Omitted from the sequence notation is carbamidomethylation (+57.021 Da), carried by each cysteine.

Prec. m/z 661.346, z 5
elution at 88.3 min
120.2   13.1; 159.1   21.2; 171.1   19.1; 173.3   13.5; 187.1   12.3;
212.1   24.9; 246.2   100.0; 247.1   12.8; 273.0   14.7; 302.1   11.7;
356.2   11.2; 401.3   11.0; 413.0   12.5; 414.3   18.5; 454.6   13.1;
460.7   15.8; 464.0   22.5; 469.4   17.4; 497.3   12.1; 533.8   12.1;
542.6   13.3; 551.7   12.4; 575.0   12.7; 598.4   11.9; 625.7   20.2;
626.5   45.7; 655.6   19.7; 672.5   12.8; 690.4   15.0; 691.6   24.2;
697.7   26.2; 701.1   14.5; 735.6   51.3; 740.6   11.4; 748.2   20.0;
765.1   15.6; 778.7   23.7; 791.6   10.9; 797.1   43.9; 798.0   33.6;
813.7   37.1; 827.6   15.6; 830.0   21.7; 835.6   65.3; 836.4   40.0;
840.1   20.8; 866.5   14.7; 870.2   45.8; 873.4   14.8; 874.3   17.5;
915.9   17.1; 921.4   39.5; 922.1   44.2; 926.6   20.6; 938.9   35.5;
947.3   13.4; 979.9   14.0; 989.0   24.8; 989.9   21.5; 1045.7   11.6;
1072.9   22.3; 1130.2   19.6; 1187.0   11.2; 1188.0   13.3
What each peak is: 246.2: y2, 413.0: y7²⁺, 469.4: y8²⁺, 690.4: y12²⁺, 748.2: y13²⁺, 813.7: y14²⁺, 870.2: y15²⁺, 938.9: y16²⁺, 989.0: y17²⁺, 1045.7: y18²⁺, 697.7: y18³⁺, 735.6: y19³⁺, 797.1: y21³⁺, 835.6: y22³⁺, 873.4: y23³⁺, 921.4: y25³⁺, 171.1: b2, 356.2: b4, 159.1: Imm-W
Interpretation: IGANWGSLDGELLTHLMDENAKLPRPIDAR
Certainty: 0.99
Other candidates: nothing close
Monoisotopic mass: 3301.6877 Da
Bond coverage: 17 of 29
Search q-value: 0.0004
Species: Methylorubrum extorquens
Neutral mass: 3301.694 Da
Order not shown by the fragments: I1-G2, A3-N4, G6-S7, G10-E11, E19-K22, P24-D28, A29-R30

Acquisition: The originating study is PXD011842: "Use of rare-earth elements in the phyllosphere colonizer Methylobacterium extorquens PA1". The sample was prepared from Methylorubrum extorquens PA1. Recorded for this sample: strain: PA1; material: bacterial cells. Digestion was done with trypsin. Fragmentation: HCD; instrument: Orbitrap Fusion. Fragment m/z values are accurate only to about 0.5.